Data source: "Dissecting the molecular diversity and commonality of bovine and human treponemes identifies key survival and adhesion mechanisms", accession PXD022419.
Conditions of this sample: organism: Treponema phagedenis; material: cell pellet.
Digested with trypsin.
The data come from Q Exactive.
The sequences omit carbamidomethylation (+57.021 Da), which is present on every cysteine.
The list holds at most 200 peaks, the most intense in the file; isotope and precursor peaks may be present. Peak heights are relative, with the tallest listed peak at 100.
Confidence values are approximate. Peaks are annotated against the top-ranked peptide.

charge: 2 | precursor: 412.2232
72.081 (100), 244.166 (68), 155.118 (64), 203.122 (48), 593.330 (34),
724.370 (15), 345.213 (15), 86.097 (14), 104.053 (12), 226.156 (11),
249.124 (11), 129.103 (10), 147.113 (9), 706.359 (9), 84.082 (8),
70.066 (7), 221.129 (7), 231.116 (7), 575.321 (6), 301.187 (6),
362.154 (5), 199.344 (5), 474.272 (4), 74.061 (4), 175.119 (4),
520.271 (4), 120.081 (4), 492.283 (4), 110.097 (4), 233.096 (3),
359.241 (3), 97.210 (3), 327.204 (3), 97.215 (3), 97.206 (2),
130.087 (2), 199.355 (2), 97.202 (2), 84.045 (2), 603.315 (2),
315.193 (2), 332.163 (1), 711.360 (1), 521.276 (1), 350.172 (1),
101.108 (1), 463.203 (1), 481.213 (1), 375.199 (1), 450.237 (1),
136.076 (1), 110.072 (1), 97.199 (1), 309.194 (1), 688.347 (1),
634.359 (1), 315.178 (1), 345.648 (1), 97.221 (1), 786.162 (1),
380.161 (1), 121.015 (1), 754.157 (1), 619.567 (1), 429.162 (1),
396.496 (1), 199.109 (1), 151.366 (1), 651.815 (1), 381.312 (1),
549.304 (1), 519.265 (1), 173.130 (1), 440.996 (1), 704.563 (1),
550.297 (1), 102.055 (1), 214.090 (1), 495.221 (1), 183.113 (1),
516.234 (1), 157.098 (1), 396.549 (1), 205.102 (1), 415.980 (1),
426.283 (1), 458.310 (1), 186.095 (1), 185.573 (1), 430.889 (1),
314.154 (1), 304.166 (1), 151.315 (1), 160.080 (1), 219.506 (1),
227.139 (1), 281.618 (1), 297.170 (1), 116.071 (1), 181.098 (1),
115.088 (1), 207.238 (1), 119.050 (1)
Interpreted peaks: y1 = 147.113; y2 = 244.166; y3 = 345.213; y4 = 492.283; y5 = 593.330; y5++ = 297.170; y6 = 724.370; b2 = 231.116; b3 = 332.163; y1-H2O = 129.103; y1-NH3 = 130.087; y2-H2O = 226.156; y2-NH3 = 227.139; y3-H2O = 327.204; y4-H2O = 474.272; y5-H2O = 575.321; y6-H2O = 706.359; b3-H2O = 314.154; a2 = 203.122; a3 = 304.166; internal-TP-H2O = 181.098; internal-TP = 199.109; internal-MT-CO = 205.102; internal-TF-CO = 221.129; internal-MT = 233.096; internal-TF = 249.124; internal-TFT = 350.172; internal-MTF-H2O = 362.154; internal-MTF = 380.161; internal-MTFT = 481.213; P immonium = 70.066; V immonium = 72.081; T immonium = 74.061; K-NH3 immonium = 84.082; K immonium = 101.108; M immonium = 104.053; F immonium = 120.081
Putative IDs: {"VMTFTPK": "99%"}
Modifications: none | Formula: C38H62N8O10S | Theoretical neutral mass: 822.4310 Da | Error: +1.1 ppm | Bond coverage: 6 of 6 | From protein: Small ribosomal subunit protein uS12 (rpsL, A0A0B7GWE0) | Location: 37-43 | Observed mass: 822.432 Da | Residues whose order the peaks leave open: none